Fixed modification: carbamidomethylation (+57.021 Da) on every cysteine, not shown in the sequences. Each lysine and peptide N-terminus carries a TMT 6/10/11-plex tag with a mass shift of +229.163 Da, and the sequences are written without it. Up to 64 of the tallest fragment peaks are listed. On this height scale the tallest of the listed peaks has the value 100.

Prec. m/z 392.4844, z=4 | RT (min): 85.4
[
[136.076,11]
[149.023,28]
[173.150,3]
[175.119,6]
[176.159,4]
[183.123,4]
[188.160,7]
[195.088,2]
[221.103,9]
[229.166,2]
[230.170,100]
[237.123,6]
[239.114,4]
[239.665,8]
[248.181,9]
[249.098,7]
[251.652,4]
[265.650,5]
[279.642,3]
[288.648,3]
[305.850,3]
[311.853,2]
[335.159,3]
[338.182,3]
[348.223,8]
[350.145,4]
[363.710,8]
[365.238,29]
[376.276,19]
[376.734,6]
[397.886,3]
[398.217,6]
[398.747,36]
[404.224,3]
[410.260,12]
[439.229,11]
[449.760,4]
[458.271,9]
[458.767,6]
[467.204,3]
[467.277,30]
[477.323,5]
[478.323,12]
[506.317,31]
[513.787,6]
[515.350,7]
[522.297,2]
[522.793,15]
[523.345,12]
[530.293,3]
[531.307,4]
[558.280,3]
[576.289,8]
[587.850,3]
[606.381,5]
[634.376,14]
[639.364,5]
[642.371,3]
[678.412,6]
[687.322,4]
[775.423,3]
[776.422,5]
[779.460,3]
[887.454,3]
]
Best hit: YIQHTYRK [confident, 99%]
Modified residues: only the fixed ones | Chemical formula: C67[13C]8H117N17[15N]2O17 | Calculated monoisotopic mass: 1565.9084 Da | Precursor error: +0.1 ppm | Matched intensity: 63% | Taxon: Homo sapiens
Labelled peaks:
m/z 230.170: whole tag
m/z 398.747: y4²⁺
m/z 506.317: b2
m/z 467.277: y5²⁺
m/z 365.238: a1
m/z 376.276: y1
m/z 522.793: y6-NH3²⁺
m/z 634.376: b3
m/z 478.323: a2
m/z 136.076: immonium Y
m/z 458.271: y5-H2O²⁺
m/z 221.103: internal HT-H2O
m/z 348.223: y3²⁺
m/z 515.350: y2-NH3
m/z 678.412: y3-NH3
m/z 458.767: y5-NH3²⁺
m/z 606.381: a3
m/z 239.114: internal HT
m/z 531.307: y6²⁺
m/z 779.460: y4-NH3
m/z 558.280: internal HTYR
m/z 587.850: y7²⁺
m/z 397.886: b7³⁺
m/z 311.853: y5³⁺
m/z 522.297: y6-H2O²⁺

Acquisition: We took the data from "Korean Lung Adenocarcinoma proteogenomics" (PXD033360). Origin (species): Homo sapiens. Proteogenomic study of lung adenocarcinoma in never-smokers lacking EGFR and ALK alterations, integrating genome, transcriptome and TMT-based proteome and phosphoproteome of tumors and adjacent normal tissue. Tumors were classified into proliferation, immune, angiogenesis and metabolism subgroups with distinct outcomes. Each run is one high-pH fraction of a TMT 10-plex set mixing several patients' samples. Sample conditions: material: lung tissue; clinical group: never-smoker lung adenocarcinoma without EGFR or ALK alteration; extract: tryptic peptides, high-pH reversed-phase fraction, global proteome; fraction: 10. Protease: trypsin. Spectra from Q Exactive, fragmentation method HCD.